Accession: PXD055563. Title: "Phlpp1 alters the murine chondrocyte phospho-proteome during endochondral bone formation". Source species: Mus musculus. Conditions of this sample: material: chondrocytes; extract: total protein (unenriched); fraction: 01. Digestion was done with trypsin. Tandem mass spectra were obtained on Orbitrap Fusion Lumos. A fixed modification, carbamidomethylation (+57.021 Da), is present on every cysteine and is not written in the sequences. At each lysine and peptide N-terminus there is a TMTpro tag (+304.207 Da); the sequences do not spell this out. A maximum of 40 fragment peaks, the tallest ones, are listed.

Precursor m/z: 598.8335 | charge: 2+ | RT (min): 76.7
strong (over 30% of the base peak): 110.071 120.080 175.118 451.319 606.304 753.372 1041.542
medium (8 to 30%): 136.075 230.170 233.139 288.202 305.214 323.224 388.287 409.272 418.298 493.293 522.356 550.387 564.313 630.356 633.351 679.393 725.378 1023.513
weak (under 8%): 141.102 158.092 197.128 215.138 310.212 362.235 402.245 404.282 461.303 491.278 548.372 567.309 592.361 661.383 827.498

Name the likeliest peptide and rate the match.
FDVENLR - probable

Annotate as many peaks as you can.
175.118: y_1, 288.202: y_2, 402.245: y_3, 630.356: y_5, 567.309: b_2, 158.092: y_1-NH3, 120.080: imm F, 305.214: tag ion

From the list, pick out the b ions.
b2.

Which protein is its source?
Protein TASOR 2 (Tasor2, Q5DTT3), residues 1804 to 1810.

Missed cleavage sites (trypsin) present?
It has none.

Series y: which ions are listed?
y1, y2, y3 and y5.